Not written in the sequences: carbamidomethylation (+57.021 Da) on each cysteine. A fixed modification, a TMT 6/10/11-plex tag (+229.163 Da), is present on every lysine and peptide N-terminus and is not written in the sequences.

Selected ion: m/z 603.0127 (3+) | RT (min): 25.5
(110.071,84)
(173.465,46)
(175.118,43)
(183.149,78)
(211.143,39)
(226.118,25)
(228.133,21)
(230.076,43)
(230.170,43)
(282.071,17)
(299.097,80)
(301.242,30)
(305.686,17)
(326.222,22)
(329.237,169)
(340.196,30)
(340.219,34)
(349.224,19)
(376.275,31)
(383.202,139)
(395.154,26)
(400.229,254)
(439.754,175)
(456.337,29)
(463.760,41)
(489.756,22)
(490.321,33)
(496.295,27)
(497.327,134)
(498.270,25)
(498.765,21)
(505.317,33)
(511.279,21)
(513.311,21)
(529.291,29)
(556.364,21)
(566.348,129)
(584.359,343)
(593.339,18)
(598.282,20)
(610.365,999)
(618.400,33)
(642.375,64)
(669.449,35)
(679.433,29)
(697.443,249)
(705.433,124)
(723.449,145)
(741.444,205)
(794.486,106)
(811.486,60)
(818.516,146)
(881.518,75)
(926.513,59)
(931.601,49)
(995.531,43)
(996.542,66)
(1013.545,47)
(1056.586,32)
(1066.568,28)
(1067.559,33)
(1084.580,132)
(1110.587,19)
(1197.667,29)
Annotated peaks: {"175.12": "y(1)", "183.15": "internal LP-CO", "211.14": "internal LP", "226.12": "internal PGA", "228.13": "internal LN", "230.08": "internal ND", "230.17": "intact tag", "301.24": "a(1)", "305.69": "y(6)++", "329.24": "b(1)", "383.20": "y(4)-NH3", "400.23": "y(4)", "497.33": "b(3)", "513.31": "y(5)", "556.36": "a(4)", "566.35": "b(4)-H2O", "584.36": "b(4)", "593.34": "y(6)-NH3", "598.28": "internal PASLND", "610.37": "y(6)", "669.45": "a(5)", "679.43": "b(5)-H2O", "697.44": "b(5)", "723.45": "y(7)", "794.49": "y(8)", "811.49": "b(6)", "881.52": "y(9)", "926.51": "b(7)", "995.53": "b(8)-H2O", "996.54": "y(10)", "1013.55": "b(8)", "1056.59": "a(9)", "1066.57": "b(9)-H2O", "1067.56": "b(9)-NH3", "1084.58": "b(9)", "1110.59": "y(11)", "1197.67": "b(10)"}
Rank 1: VPASLNDSALPIPGAR
Estimated confidence: firm, 99%
Other candidates: none found
Elemental formula: C77[13C]4H136N21[15N]O24
Theoretical neutral mass: 1806.0202 Da
Protein: MEMO1 family protein (CTHT_0048080, G0SAX0)
Species: Chaetomium thermophilum
Measured neutral mass: 1806.016 Da
Probable co-eluting peptide: NANLVHIISLEK, charge 3, m/z 603.70; its peaks: y(1) 376.28, y(2) 505.32, b(3) 529.29, y(3) 618.40, b(4) 642.38, y(4) 705.43, b(5) 741.44, y(5) 818.52, y(6) 931.60

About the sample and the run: Source organism: Thermochaetoides thermophila. Sample conditions: strain: CGMCC 3.17990; material: mycelium; medium: CCM medium; time: 3 days growth; temperature: 30, 50 and 55 °C mixed in one TMT set; fraction: 17. Digest: trypsin. The spectra come from Q Exactive Plus, and fragmentation was by HCD.